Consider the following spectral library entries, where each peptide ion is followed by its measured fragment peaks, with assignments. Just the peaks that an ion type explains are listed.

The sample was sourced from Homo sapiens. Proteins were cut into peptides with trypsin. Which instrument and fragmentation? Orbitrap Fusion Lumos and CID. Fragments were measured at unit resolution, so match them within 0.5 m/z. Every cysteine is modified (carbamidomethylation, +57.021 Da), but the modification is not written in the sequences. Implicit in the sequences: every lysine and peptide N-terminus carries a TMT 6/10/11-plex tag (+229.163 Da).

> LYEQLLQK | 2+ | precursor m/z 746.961
315.26 | 18 a1;
343.27 | 36 b1;
376.29 | 47 y1;
478.35 | 7 a2;
486.35 | 8 y2-H2O;
487.31 | 12 y2-NH3;
504.40 | 48 y2;
505.42 | 4 y2 M+1;
506.34 | 32 b2;
607.46 | 11 a3;
617.46 | 69 y3;
635.41 | 65 b3;
730.51 | 50 y4;
735.48 | 14 a4;
738.27 | 61 p-H2O^2+;
763.49 | 44 b4;
764.31 | 5 b4 M+1;
840.54 | 5 y5-H2O;
841.60 | 12 y5-NH3;
848.60 | 8 a5;
858.66 | 64 y5;
876.54 | 64 b5;
877.57 | 4 b5 M+1;
961.70 | 5 a6;
969.71 | 8 y6-H2O;
987.64 | 53 y6;
989.65 | 69 b6;
1089.73 | 5 a7;
1117.70 | 49 b7;
1118.63 | 7 b7 M+1;
1150.72 | 100 y7;
1151.68 | 7 y7 M+1
Reliability: very strong, 99%

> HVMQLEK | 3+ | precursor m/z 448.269
299.16 | 6 b3^2+;
309.73 | 7 y3^2+;
354.20 | 2 b4-H2O^2+;
363.23 | 100 b4^2+;
364.80 | 22 y4-H2O^2+;
367.19 | 6 b1;
373.72 | 14 y4^2+;
376.26 | 35 y1;
377.23 | 2 y1 M+1;
419.86 | 37 b5^2+;
439.27 | 7 y5^2+;
442.53 | 27 p-H2O^3+;
466.32 | 16 b2;
484.30 | 24 b6^2+;
487.30 | 4 y2-H2O;
505.32 | 57 y2;
506.35 | 2 y2 M+1;
597.36 | 34 b3;
598.41 | 1 b3 M+1;
618.41 | 37 y3;
619.43 | 2 y3 M+1;
725.42 | 14 b4;
729.42 | 3 y4-NH3;
746.43 | 5 y4
Reliability: very strong, 99%

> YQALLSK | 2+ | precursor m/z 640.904
365.24 | 18 a1;
376.32 | 43 y1;
393.23 | 52 b1;
463.30 | 88 y2;
493.27 | 14 a2;
521.31 | 70 b2;
564.36 | 17 a3;
576.40 | 100 y3;
592.35 | 74 b3;
593.31 | 8 b3 M+1;
631.83 | 54 p-H2O^2+;
677.40 | 10 a4;
689.48 | 72 y4;
705.40 | 89 b4;
706.44 | 10 b4 M+1;
760.54 | 75 y5;
818.53 | 80 b5;
871.53 | 18 y6-NH3;
888.58 | 87 y6;
905.63 | 34 b6
Reliability: very strong, 99%

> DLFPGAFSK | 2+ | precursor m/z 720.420
345.20 | 18 b1;
376.30 | 5 y1;
430.33 | 6 a2;
458.29 | 24 b2;
463.32 | 6 y2;
577.38 | 12 a3;
605.39 | 68 b3;
606.30 | 3 b3 M+1;
610.38 | 8 y3;
611.41 | 2 y3 M+1;
681.39 | 4 y4;
684.39 | 40 b4-H2O;
702.40 | 4 b4;
711.67 | 18 p-H2O^2+;
738.43 | 6 y5;
759.40 | 2 b5;
830.47 | 6 b6;
835.51 | 100 y6;
836.55 | 4 y6 M+1;
977.59 | 4 b7;
982.66 | 21 y7;
983.65 | 1 y7 M+1;
1064.57 | 3 b8;
1095.70 | 11 y8
Reliability: very strong, 99%